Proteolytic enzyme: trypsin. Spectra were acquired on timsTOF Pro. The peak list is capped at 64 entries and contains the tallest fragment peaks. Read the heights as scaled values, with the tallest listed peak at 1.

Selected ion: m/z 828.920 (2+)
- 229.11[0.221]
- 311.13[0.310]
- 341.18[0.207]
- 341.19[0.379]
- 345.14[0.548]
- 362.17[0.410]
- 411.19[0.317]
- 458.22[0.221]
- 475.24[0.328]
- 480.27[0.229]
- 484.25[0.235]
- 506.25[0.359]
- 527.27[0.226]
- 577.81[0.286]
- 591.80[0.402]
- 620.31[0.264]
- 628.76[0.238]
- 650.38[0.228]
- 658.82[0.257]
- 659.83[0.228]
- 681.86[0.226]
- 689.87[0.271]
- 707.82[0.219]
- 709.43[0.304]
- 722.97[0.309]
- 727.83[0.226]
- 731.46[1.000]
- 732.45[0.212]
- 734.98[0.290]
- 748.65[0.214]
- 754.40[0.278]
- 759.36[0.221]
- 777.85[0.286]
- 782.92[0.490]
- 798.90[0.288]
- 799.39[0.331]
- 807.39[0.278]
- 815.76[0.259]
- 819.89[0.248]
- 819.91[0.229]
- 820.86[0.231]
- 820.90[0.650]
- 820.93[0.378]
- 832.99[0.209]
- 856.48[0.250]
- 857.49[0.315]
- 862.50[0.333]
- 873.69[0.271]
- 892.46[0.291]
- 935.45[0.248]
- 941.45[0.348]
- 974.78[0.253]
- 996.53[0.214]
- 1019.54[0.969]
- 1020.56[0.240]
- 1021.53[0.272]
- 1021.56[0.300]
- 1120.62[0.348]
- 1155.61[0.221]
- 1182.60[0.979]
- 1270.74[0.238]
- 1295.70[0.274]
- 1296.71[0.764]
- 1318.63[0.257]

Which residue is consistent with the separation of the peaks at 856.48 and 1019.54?
Between the peaks lies a gap of 163.06, matching tyrosine (Y), for which the residue mass is 163.06.

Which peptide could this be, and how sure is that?
KLPIEQFYYLTQN (fairly high)

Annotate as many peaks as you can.
b9 at 1182.60, b8 at 1019.54, y3-NH3 at 345.14, y3 at 362.17, b9++ at 591.80, int. YLTQ at 506.25, y4 at 475.24, b6 at 709.43, b12-NH3++ at 754.40, b10 at 1295.70, b11-H2O++ at 689.87, y5-H2O at 620.31, y10 at 1318.63, b7 at 856.48, precursor-H2O++ at 819.91, y4-NH3 at 458.22